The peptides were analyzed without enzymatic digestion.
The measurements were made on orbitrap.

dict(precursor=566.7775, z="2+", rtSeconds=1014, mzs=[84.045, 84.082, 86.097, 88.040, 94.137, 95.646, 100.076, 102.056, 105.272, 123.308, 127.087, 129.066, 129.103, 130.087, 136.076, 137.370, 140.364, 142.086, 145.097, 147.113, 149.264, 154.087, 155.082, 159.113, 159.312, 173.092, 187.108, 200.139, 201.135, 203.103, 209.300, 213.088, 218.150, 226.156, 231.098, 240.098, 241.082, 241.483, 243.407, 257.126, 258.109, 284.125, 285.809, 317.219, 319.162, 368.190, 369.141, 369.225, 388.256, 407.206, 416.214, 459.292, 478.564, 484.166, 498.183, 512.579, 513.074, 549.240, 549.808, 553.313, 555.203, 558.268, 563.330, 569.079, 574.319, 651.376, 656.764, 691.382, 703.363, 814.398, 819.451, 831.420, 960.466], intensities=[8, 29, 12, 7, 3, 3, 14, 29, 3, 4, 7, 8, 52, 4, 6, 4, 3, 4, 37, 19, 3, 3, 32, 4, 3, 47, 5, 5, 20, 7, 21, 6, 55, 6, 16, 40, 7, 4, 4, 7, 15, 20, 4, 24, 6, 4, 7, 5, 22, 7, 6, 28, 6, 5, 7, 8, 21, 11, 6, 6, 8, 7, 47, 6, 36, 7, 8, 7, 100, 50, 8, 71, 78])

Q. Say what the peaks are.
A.
84.045	immonium E-H2O
84.082	immonium K-NH3
88.040	immonium D
102.056	immonium E
129.103	y1-H2O+
130.087	y1-NH3+
145.097	a2+
147.113	y1+
155.082	b2-H2O+
173.092	b2+
200.139	y2-H2O+
203.103	internal-TE-CO
213.088	internal-TE-H2O
218.150	y2+
231.098	internal-TE
240.098	internal-EQ-H2O
258.109	internal-EQ
284.125	b3-H2O+
317.219	y3+
388.256	y4+
407.206	y8-H2O++
416.214	y8++
459.292	y5+
558.268	p-NH3++
574.319	y6+
703.363	y7+
814.398	y8-NH3+
831.420	y8+
960.466	y9+

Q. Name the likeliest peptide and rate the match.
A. ATEQEDAAVAK [99%]

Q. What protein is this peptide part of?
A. Ribosome-binding protein 1 (RRBP1, Q9P2E9), residues 710 to 720.